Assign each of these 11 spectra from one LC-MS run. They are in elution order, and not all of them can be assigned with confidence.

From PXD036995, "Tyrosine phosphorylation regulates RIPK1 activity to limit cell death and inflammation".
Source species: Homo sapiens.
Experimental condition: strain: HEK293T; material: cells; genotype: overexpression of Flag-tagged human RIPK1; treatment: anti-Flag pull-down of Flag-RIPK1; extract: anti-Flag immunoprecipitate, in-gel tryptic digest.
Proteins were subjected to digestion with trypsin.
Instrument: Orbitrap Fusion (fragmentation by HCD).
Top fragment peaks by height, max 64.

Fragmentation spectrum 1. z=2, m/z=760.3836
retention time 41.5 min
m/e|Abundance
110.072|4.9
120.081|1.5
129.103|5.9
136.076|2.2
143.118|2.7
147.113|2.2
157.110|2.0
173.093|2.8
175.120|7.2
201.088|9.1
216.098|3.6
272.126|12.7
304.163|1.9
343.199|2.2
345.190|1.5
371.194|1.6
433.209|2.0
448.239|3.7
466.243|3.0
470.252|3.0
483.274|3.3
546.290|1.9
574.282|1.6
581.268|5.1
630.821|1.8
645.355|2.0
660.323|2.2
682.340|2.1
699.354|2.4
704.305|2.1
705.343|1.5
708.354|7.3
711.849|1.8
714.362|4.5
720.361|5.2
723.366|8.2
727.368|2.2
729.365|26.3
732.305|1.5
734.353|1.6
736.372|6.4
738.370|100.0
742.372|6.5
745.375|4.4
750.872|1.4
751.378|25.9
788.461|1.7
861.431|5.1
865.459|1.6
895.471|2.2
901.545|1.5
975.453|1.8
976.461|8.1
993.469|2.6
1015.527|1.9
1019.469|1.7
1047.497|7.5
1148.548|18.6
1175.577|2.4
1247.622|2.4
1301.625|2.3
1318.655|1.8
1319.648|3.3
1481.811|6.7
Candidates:
  SQIHDIVLVGGSTR, carrying a calcium ion in place of two protons (+37.947 Da) at an undetermined site (confidence 40%)
Peak assignments: 751.378 is p-H2O^2 | 708.354 is y13-NH3^2 | 175.120 is y1 | 110.072 is Imm-H | 448.239 is b4-H2O | 216.098 is b2 | 466.243 is b4 | 704.305 is a6 | 157.110 is y1-H2O | 788.461 is y8 | 732.305 is b6 | 901.545 is y9 | 345.190 is y3-H2O

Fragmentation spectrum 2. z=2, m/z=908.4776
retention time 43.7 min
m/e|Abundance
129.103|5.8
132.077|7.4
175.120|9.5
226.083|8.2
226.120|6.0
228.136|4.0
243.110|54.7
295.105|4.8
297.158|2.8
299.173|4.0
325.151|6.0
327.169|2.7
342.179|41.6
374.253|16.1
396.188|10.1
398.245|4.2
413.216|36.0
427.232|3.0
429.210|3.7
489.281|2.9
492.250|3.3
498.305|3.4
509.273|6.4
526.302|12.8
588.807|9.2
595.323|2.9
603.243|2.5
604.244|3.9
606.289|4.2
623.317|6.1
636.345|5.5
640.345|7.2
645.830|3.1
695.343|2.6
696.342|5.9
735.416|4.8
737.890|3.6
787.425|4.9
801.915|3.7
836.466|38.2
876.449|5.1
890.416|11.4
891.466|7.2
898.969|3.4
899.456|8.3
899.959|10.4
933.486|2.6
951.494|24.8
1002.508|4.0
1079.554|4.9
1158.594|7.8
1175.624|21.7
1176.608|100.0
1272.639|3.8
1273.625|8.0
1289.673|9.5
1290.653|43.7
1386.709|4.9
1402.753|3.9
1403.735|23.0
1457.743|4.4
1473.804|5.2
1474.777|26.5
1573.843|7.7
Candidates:
  NQVALNPQN(+0.98)TVFDAKR (confidence 99%)
Peak assignments: 1176.608 is y10 | 243.110 is b2 | 1290.653 is y11 | 342.179 is b3 | 836.466 is y7 | 413.216 is b4 | 1474.777 is y13 | 951.494 is y8 | 1403.735 is y12 | 374.253 is y3 | 526.302 is b5 | 899.959 is p-NH3^2 | 396.188 is b4-NH3 | 175.120 is y1 | 588.807 is y10^2 | 226.083 is b2-NH3 | 1273.625 is y11-NH3 | 1158.594 is y10-H2O | 1573.843 is y14 | 640.345 is b6 | 509.273 is b5-NH3 | 623.317 is b6-NH3 | 325.151 is b3-NH3 | 226.120 is int(PQ) | 636.345 is y5 | 1079.554 is y9 | 787.425 is y14^2 | 1386.709 is y12-NH3 | 735.416 is y6 | 1457.743 is y13-NH3 | 398.245 is int(VALN) | 228.136 is int(QV) | 299.173 is int(QVA) | 1272.639 is y11-H2O | 737.890 is y13^2 | 498.305 is a5 | 645.830 is y11^2 | 489.281 is y4 | 933.486 is y8-H2O

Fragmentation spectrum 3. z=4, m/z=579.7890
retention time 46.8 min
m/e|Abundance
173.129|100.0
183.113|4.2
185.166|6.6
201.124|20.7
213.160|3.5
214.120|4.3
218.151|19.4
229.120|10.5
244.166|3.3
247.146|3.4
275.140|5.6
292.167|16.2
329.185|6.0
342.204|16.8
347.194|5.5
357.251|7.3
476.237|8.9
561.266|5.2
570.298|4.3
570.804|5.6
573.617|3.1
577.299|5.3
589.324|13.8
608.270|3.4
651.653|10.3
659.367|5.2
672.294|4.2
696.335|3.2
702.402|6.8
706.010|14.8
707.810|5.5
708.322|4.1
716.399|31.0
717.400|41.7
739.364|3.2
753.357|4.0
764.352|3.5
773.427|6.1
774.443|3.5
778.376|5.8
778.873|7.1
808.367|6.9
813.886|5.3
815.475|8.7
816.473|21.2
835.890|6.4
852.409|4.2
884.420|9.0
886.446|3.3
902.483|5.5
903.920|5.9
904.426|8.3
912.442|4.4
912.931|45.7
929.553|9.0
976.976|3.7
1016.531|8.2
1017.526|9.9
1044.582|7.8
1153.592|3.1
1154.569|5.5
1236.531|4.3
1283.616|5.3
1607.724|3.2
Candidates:
  TVYKGPN(+0.98)C(+57.02)IEHNEALLEEAK (confidence 75%)
  TVYKGPNC(+57.02)IEHN(+0.98)EALLEEAK (confidence 15%)
Localization is not certain.
Peak assignments for the leading candidate: 173.129 is a2 | 912.931 is y16^2 | 201.124 is b2 | 218.151 is y2 | 292.167 is int(YK) | 706.010 is y18^3 | 589.324 is y5 | 651.653 is y17^3 | 1017.526 is y9+i | 884.420 is y15^2 | 476.237 is y4 | 904.426 is y16-NH3^2 | 1016.531 is y9 | 778.873 is y13^2+i | 702.402 is y6 | 835.890 is y14^2 | 329.185 is y3-H2O | 903.920 is y16-H2O^2 | 778.376 is y13^2 | 902.483 is y8 | 347.194 is y3 | 577.299 is y10^2 | 912.442 is b16-NH3^2 | 183.113 is b2-H2O | 976.976 is y17^2 | 1153.592 is y10

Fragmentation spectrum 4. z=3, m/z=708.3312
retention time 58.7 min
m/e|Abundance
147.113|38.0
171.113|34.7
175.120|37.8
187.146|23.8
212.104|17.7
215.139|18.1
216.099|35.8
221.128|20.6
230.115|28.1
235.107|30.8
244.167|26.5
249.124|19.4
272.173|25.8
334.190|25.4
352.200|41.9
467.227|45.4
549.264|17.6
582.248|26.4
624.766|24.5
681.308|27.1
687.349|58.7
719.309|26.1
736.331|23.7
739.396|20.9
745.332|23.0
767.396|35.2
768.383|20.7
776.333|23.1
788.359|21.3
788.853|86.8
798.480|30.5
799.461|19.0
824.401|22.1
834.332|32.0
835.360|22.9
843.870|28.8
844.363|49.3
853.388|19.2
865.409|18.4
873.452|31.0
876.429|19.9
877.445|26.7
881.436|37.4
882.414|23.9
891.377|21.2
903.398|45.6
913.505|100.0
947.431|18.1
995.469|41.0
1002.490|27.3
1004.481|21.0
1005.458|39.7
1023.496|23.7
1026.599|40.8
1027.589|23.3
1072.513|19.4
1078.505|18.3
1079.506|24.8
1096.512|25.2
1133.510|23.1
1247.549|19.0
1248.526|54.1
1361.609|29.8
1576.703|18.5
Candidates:
  LGFTQSQIDE(+57.02)IDHDYER (confidence 50%)
  LGFTQSQIDEIDH(+57.02)DYER (confidence 20%)
Localization is not certain.
Peak assignments for the leading candidate: 788.853 is y12^2 | 1248.526 is y9 | 844.363 is y13-NH3^2 | 903.398 is y14^2 | 467.227 is y3 | 1005.458 is y16^2 | 175.120 is y1 | 171.113 is b2 | 834.332 is y6 | 1361.609 is y10 | 843.870 is y13-H2O^2 | 681.308 is y10^2 | 582.248 is y4 | 719.309 is y5 | 624.766 is y9^2 | 736.331 is y11-H2O^2 | 1133.510 is y8 | 745.332 is y11^2 | 1576.703 is y12 | 947.431 is y7

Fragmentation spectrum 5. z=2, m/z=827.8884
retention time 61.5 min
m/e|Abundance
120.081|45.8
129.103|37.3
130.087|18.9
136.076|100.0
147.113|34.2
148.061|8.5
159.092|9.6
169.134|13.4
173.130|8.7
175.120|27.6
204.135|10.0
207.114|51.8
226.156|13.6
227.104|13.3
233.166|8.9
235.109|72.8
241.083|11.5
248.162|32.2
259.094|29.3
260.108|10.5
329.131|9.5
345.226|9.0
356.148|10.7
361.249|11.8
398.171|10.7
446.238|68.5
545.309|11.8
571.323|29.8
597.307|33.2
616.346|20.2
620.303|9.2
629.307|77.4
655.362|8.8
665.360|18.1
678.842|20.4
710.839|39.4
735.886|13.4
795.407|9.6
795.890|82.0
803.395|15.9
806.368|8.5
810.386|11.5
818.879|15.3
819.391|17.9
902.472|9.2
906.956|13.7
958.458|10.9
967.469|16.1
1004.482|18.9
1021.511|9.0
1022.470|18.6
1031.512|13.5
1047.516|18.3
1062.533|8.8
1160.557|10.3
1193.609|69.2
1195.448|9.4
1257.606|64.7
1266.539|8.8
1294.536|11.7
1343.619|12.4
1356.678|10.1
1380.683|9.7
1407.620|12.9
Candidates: not identified

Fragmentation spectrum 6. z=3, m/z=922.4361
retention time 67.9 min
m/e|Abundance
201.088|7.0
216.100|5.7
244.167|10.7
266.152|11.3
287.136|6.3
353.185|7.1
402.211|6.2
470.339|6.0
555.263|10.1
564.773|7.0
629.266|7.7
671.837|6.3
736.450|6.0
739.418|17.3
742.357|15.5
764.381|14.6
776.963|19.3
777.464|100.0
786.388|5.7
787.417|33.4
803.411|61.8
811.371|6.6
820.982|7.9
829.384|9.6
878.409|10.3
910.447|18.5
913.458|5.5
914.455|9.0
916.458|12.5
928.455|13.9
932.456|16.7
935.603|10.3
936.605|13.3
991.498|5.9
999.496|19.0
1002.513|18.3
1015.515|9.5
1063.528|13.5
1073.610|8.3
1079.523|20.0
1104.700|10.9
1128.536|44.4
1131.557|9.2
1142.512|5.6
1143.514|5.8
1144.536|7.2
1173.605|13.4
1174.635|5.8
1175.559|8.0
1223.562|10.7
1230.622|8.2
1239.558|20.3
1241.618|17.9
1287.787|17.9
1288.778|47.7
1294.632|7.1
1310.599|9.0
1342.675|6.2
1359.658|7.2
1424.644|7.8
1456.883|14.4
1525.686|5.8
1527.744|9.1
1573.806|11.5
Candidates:
  AYHEQLTVAEITN(+0.98)AC(+57.02)FEPANQMVK (confidence 70%)
  AYHEQLTVAEITNAC(+57.02)FEPANQMVK isolated at M+1 (confidence 5%)
Peak assignments for the leading candidate: 787.417 is y7 | 742.357 is b6 | 1063.528 is y9 | 916.458 is y8 | 1223.562 is y10 | 629.266 is b5

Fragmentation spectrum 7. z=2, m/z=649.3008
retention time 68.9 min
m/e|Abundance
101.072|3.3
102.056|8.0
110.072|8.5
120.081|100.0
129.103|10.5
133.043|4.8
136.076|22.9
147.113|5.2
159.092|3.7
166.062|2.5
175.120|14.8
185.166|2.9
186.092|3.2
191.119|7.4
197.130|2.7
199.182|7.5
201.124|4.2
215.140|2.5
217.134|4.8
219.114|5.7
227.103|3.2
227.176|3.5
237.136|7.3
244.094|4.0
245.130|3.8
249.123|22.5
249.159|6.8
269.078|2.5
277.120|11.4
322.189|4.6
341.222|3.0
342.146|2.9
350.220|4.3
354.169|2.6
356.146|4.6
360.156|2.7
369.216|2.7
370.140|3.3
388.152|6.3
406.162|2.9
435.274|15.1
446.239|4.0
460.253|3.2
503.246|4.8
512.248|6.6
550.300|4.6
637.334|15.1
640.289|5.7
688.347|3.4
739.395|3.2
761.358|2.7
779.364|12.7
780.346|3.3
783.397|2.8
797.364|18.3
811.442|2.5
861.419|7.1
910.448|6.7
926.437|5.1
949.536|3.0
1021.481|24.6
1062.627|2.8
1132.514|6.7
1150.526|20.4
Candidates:
  FEE(-18.01)LC(+57.02)SDLFR (confidence 90%)
Peak assignments: 120.081 is Imm-F | 1021.481 is y8 | 249.123 is a2 | 1150.526 is y9 | 797.364 is y6 | 637.334 is y5 | 435.274 is y3 | 175.120 is y1 | 277.120 is b2 | 102.056 is Imm-E | 910.448 is y7 | 1132.514 is y9-H2O | 388.152 is b3 | 640.289 is p-H2O^2 | 133.043 is Imm-C(cam) | 322.189 is y2 | 550.300 is y4 | 370.140 is b3-H2O | 360.156 is a3 | 354.169 is int(EE(-18.01)L)

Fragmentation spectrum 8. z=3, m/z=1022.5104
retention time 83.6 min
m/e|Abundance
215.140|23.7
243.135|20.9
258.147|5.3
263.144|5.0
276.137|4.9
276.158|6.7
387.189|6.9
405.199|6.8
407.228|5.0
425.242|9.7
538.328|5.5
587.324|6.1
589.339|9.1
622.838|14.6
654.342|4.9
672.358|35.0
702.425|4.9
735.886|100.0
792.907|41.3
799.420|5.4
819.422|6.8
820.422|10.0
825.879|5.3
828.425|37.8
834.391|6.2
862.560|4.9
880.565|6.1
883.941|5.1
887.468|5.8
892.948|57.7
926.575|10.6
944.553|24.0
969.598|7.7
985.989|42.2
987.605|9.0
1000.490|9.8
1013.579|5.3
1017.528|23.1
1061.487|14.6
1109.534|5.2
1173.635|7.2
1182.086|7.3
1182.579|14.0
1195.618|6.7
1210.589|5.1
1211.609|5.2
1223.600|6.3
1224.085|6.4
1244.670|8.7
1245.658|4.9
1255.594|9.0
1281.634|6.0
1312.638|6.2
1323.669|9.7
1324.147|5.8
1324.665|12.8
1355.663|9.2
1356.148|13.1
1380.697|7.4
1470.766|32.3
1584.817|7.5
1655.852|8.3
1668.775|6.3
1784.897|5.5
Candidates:
  EIISLM(+15.99)KLC(+47.98)WEANPEARPTFPGIEEK (confidence 90%)
Peak assignments: 735.886 is y13^2 | 892.948 is y16^2 | 985.989 is y17^2 | 792.907 is y14^2 | 828.425 is y15^2 | 672.358 is y6 | 1470.766 is y13 | 944.553 is b8 | 215.140 is a2 | 1017.528 is y9 | 243.135 is b2 | 1061.487 is y18^2 | 622.838 is y11^2 | 1182.579 is y20^2+i | 1000.490 is y9-NH3 | 425.242 is b4-H2O | 1355.663 is y23^2 | 1255.594 is y21^2 | 1244.670 is y11 | 1655.852 is y15 | 1584.817 is y14 | 1182.086 is y20^2 | 1173.635 is y10 | 387.189 is y3-H2O | 819.422 is y7 | 405.199 is y3 | 276.158 is y2 | 1223.600 is y21-CH4SO^2 | 587.324 is y10^2 | 1281.634 is b10 | 538.328 is b5-H2O | 1784.897 is y16 | 258.147 is y2-H2O | 883.941 is y16-H2O^2 | 407.228 is b7-H2O^2 | 276.137 is int(M(+15.99)K) | 654.342 is y6-H2O

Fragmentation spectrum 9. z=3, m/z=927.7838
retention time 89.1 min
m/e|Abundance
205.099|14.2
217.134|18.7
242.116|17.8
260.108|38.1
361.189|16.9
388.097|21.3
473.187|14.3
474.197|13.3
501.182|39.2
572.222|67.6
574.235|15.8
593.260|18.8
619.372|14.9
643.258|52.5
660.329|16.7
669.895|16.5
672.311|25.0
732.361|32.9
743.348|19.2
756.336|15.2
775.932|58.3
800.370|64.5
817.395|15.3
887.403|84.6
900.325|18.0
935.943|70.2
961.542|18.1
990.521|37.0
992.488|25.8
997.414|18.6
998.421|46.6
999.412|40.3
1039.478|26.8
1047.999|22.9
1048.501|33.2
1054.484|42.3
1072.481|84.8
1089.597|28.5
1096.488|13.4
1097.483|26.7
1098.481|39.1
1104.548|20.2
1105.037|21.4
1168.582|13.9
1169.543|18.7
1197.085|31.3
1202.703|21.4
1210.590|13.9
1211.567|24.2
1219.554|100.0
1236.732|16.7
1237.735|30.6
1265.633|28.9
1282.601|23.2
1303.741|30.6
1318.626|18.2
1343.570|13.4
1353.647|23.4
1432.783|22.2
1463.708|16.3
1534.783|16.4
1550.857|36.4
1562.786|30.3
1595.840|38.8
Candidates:
  SGPFGQIFRPDNFVFGQSGAGN(-17.03)NWAK (confidence 35%)
  SGPFGQIFRPDNFVFGQSGAGNN(-17.03)WAK (confidence 35%)
Localization is not certain.
Peak assignments for the leading candidate: 1219.554 is y12 | 1072.481 is y11 | 887.403 is y9 | 800.370 is y8 | 998.421 is y10-NH3 | 1054.484 is y11-H2O | 990.521 is b9 | 1048.501 is y19^2+i | 732.361 is b13^2 | 1197.085 is y22^2 | 1562.786 is b14 | 1039.478 is y19-NH3^2 | 672.311 is y6 | 1282.601 is b24^2 | 1047.999 is y19^2 | 1104.548 is y20^2 | 743.348 is y7 | 1318.626 is y13 | 242.116 is b3 | 361.189 is int(NFV) | 1534.783 is a14 | 1463.708 is b13 | 817.395 is b8-NH3 | 205.099 is int(FG) | 1168.582 is y21^2

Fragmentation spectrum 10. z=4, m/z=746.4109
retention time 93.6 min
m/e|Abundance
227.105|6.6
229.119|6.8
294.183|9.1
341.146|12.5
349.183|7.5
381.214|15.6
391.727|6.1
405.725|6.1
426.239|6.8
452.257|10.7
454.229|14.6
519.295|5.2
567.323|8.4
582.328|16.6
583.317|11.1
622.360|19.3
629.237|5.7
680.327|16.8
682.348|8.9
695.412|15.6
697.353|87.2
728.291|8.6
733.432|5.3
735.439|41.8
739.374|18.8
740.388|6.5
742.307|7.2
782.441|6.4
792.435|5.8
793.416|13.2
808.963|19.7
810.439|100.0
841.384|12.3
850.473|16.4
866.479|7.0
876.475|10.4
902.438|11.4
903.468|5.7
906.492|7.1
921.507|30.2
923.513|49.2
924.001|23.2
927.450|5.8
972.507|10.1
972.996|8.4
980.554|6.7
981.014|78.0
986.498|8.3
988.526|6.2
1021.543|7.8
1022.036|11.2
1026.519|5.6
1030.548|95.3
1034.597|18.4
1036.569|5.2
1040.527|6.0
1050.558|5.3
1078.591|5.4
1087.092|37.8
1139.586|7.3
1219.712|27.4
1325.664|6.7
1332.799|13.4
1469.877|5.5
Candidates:
  DLKPENILVDNDFHIK(+57.02)IADLGLASFK (confidence 90%)
Peak assignments: 810.439 is b7 | 1030.548 is y18^2 | 697.353 is b6 | 981.014 is y17^2 | 923.513 is b8 | 735.439 is y7 | 1087.092 is y19^2 | 921.507 is y9 | 1219.712 is y11 | 808.963 is y14^2 | 622.360 is y6 | 1034.597 is y10 | 680.327 is b6-NH3 | 850.473 is y8 | 381.214 is y3 | 454.229 is int(PENI) | 1332.799 is y12 | 793.416 is b7-NH3 | 341.146 is int(PEN) | 1022.036 is y18-NH3^2 | 583.317 is b5 | 452.257 is y4 | 972.507 is y17-NH3^2 | 294.183 is y2 | 1021.543 is y18-H2O^2 | 349.183 is b6^2 | 906.492 is b8-NH3 | 866.479 is y15^2 | 229.119 is b2 | 227.105 is int(PE) | 782.441 is a7 | 405.725 is b7^2 | 792.435 is b7-H2O | 1078.591 is y19-NH3^2

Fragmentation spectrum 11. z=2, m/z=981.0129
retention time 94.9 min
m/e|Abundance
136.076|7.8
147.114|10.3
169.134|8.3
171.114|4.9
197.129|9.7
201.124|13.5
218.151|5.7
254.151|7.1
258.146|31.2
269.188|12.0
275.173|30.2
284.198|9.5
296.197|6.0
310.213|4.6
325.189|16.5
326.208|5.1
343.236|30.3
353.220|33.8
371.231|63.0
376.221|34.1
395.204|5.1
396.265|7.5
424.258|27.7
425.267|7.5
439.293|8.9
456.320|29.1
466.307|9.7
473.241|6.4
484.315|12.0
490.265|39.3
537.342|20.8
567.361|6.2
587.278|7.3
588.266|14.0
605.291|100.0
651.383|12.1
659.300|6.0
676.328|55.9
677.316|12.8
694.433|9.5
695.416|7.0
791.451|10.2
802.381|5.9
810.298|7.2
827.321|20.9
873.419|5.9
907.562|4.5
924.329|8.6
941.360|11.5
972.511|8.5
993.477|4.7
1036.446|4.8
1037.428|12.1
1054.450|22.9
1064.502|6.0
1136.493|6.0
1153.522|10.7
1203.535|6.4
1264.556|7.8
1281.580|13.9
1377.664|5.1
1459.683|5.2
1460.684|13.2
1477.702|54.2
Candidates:
  ISLGLPVGAVINC(+47.98)ADNTGAK (confidence 90%)
Peak assignments: 605.291 is y6 | 371.231 is b4 | 676.328 is y7 | 1477.702 is y15 | 490.265 is y5 | 376.221 is y4 | 353.220 is b4-H2O | 258.146 is y3-NH3 | 343.236 is a4 | 275.173 is y3 | 456.320 is a5 | 424.258 is int(PVGAV) | 1054.450 is y10 | 827.321 is y8 | 537.342 is int(PVGAVI) | 325.189 is int(PVGA) | 588.266 is y6-NH3 | 1281.580 is y13 | 201.124 is b2 | 1460.684 is y15-NH3 | 1037.428 is y10-NH3 | 484.315 is b5 | 941.360 is y9 | 1153.522 is y11 | 147.114 is y1 | 466.307 is b5-H2O | 197.129 is int(PV) | 284.198 is int(LGL) | 169.134 is int(PV-CO) | 1264.556 is y13-NH3 | 587.278 is y6-H2O | 810.298 is y8-NH3 | 254.151 is int(PVG) | 473.241 is y5-NH3 | 659.300 is y7-NH3 | 1136.493 is y11-NH3 | 296.197 is b3-H2O | 218.151 is y2 | 1459.683 is y15-H2O | 171.114 is int(LG) | 1036.446 is y10-H2O | 310.213 is int(LPV) | 907.562 is b10